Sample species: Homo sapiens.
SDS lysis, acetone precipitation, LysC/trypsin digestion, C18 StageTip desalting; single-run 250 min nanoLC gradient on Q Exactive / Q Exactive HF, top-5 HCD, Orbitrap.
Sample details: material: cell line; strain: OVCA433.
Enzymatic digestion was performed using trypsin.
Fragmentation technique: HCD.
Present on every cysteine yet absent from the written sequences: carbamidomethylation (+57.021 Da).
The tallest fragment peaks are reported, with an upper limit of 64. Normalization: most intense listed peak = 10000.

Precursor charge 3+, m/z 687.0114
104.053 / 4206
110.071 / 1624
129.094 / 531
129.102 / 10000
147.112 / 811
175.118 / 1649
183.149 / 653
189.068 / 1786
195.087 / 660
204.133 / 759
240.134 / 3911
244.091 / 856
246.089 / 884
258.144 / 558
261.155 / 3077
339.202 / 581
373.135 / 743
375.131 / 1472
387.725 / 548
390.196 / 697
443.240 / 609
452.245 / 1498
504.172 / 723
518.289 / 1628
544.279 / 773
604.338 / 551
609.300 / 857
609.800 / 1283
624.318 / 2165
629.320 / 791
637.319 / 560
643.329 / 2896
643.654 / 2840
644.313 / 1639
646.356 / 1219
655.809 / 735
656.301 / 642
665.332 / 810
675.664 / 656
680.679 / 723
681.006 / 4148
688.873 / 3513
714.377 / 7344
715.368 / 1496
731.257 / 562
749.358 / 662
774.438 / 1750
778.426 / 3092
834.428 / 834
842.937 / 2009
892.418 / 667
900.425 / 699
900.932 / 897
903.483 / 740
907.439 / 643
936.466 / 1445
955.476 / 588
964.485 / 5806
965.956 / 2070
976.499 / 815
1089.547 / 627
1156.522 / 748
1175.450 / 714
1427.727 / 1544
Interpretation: MGGEEKPIGAGEEKQKEGGK - very high
Mods: none
Elemental formula: C85H143N25O32S
Mass error: +3.5 ppm
Bonds covered: 15 of 19
Protein: Threonine--tRNA ligase 1, cytoplasmic (TARS1, P26639)
Order taken from the database: P7-I8, G9-A10, G11-E12, K14-Q15
Peak labels:
104.053 → immonium M
129.102 → y1-H2O
147.112 → y1
189.068 → b2
204.133 → y2
240.134 → int(EK-H2O)
244.091 → int(GGE)
246.089 → b3
258.144 → int(EK)
261.155 → y3
339.202 → int(PIGA)
373.135 → int(GGEE)
375.131 → b4
387.725 → y7++
390.196 → y4
443.240 → y8-H2O++
452.245 → y8++
504.172 → b5
518.289 → y5
609.300 → y12++
609.800 → y12++ isotope
624.318 → y18+++
629.320 → y6-NH3
643.329 → y19+++
681.006 → p-H2O+++
714.377 → y14++
774.438 → y7
778.426 → y15++
834.428 → y16-NH3++
842.937 → y16++
903.483 → y8
955.476 → y19-H2O++
964.485 → y19++
1089.547 → y10
1156.522 → b12
1427.727 → y14